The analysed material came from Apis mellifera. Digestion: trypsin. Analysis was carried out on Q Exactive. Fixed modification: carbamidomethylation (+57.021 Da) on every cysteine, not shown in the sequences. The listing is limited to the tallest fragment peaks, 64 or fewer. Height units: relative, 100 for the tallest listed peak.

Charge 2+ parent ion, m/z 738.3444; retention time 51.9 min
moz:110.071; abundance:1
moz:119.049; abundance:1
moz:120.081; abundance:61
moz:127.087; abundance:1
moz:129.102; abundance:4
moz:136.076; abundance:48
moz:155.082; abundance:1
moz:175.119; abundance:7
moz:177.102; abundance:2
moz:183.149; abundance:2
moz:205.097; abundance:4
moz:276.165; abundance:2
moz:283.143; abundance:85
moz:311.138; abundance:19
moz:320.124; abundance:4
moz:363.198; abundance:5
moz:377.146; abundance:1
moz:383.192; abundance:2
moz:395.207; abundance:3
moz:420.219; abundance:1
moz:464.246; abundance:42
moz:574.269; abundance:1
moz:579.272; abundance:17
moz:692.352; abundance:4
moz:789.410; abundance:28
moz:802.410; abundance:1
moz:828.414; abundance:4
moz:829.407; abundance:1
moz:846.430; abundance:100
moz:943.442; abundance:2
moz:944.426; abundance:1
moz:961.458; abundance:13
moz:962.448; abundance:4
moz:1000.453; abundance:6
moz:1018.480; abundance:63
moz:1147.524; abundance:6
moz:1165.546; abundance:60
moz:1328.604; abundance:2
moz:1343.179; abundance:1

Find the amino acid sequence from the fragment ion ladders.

Precursor m/z = 738.3444, charge = 2+, neutral mass = 1474.674 Da.

y series, C-terminal end first, starting from the mass of water plus a proton (19.018):
y1 175.119: +156.101 = R
y2 276.165: +101.046 = T
y3 363.198: +87.033 = S
y4 464.246: +101.048 = T
y5 579.272: +115.026 = D
y6 692.352: +113.080 = L/I
y7 789.410: +97.058 = P
y8 846.430: +57.020 = G
y9 961.458: +115.028 = D
y10 1018.480: +57.022 = G
y11 1165.546: +147.066 = F
y12 1328.604: +163.058 = Y
From: last y ion; to: whole peptide (MH+); difference: 147.08 = F

Calculated mass 1474.673 Da; matched peptide FYFGDGPIDTSTR. These steps cannot tell L from I.

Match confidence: confident
Fragment assignments:
120.081,immonium F
127.087,int. GP-28
136.076,immonium Y
155.082,int. GP
175.119,y1
177.102,int. FG-28
205.097,int. FG
276.165,y2
283.143,a2
311.138,b2
320.124,int. FGD
363.198,y3
377.146,int. FGDG
383.192,int. DGPI
395.207,y7^2
464.246,y4
574.269,y11-18^2
579.272,y5
692.352,y6
789.410,y7
828.414,y8-18
829.407,y8-17
846.430,y8
943.442,y9-18
944.426,y9-17
961.458,y9
1018.480,y10
1165.546,y11
1328.604,y12